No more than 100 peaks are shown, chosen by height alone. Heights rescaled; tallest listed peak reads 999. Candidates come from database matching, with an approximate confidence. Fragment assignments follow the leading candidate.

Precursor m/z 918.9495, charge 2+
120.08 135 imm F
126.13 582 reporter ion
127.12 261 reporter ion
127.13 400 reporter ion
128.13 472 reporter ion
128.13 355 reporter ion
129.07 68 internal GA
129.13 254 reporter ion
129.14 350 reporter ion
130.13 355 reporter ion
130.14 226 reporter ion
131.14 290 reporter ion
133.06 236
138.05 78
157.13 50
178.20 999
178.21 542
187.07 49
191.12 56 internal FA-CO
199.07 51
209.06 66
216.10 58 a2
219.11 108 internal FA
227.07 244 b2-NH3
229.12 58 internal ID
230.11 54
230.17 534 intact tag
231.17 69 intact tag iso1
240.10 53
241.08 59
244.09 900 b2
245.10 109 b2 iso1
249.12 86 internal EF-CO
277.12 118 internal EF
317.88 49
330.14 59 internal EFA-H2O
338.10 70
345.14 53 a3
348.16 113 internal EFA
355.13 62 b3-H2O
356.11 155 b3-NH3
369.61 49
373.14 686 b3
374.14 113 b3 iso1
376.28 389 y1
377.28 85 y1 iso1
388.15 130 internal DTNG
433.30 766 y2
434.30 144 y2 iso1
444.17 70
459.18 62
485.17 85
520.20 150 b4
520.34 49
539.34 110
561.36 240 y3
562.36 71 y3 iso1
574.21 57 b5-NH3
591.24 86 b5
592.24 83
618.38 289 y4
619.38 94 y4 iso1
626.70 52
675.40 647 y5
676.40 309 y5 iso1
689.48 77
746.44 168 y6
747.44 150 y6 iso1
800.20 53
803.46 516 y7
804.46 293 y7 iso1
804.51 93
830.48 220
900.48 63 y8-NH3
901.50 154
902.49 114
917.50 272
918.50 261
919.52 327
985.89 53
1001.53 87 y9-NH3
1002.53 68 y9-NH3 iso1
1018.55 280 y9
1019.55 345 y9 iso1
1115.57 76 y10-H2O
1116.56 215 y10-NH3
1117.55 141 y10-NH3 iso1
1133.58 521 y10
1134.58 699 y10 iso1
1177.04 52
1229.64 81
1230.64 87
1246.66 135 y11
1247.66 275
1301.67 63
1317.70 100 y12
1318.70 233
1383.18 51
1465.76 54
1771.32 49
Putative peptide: DQEFAIDTNGAGGQGK(tmt)
Match confidence: high
Calculated monoisotopic mass: 1835.8853 Da | Precursor error: -0.4 ppm | Bonds covered: 13 of 15 | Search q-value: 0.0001 | From protein: Filamin-B (Flnb, Q80X90) | Residues: 961-976

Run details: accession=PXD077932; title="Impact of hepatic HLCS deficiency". Source species: Mus musculus. Experimental condition: run type: fraction series; material: liver; genotype: Hlcs floxed; time: 24 h fasted; tmt mix: eGFP-injected control and iCre-injected Hlcs liver knockout; fraction: 5. Protein digestion was performed with trypsin. Instrument: Orbitrap Fusion Lumos, HCD.